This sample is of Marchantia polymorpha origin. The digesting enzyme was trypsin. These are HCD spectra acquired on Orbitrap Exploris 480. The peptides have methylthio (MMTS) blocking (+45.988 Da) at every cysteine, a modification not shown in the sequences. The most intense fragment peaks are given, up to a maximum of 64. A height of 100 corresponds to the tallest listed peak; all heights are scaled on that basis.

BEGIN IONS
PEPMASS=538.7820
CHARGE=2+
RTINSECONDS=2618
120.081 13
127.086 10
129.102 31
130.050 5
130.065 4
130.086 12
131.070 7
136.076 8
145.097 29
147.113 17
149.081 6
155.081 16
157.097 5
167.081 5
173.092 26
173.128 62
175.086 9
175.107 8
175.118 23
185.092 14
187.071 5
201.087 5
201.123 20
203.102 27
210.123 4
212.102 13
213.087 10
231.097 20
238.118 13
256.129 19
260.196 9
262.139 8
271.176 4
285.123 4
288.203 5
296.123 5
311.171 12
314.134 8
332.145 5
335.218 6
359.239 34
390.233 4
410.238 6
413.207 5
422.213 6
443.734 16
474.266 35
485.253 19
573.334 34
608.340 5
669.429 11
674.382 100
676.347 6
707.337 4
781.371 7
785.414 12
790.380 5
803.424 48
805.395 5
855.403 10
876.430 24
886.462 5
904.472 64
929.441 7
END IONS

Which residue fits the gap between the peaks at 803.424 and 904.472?
Taking the difference yields 101.048, in agreement with threonine (T), residue mass 101.048.

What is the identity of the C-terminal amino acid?
That is arginine (R).

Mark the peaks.
- y1 +R, 175.118
- y2 +L, 288.203
- y3 +A, 359.239
- y4 +D, 474.266
- y5 +V, 573.334
- y6 +T, 674.382
- y7 +E, 803.424
- y8 +T, 904.472
- b2 +AT, 173.092
- y2-NH3, 271.176
- y7-H2O, 785.414
- y8-H2O, 886.462
- y8-H2O 2+, 443.734
- b2-H2O, 155.081
- b3-H2O, 256.129
- a2, 145.097
- internal TV-CO, 173.128
- internal TT-CO, 175.107
- internal TT-H2O, 185.092
- internal DA, 187.071
- internal TV, 201.123
- internal TT, 203.102
- internal TE-H2O, 213.087
- internal TE, 231.097
- internal TTE-H2O, 314.134
- internal TTE, 332.145

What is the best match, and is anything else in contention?
ATTETVDALR - 0.99

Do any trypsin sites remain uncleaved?
No missed cleavages.

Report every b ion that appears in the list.
b2.

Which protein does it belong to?
Uncharacterized protein (AXG93_763s1000, A0A176WPL4), residues 95 to 104.